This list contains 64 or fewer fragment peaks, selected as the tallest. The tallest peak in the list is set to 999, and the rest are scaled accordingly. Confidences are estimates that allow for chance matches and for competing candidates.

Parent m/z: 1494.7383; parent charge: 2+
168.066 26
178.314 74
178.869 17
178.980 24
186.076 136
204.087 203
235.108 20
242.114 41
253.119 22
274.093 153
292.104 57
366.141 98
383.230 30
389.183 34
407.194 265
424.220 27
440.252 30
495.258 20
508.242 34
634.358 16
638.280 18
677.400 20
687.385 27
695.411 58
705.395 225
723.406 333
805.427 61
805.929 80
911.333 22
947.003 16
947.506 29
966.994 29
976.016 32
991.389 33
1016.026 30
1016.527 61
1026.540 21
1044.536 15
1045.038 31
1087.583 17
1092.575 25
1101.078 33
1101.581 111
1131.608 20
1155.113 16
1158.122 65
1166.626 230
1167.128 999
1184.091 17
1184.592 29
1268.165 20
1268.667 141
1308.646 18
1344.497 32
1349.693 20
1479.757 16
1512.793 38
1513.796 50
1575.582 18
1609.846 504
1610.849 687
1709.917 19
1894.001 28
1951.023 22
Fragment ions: -
Suggested sequence: unknown

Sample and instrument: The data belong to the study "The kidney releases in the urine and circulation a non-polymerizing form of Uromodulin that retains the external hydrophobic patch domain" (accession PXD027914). Origin (species): Homo sapiens. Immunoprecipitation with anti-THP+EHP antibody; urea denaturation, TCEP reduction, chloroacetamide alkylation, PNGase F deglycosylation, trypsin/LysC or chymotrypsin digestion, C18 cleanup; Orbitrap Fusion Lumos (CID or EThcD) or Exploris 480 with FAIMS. The protease here was chymotrypsin. For these spectra the fragmentation method was HCD.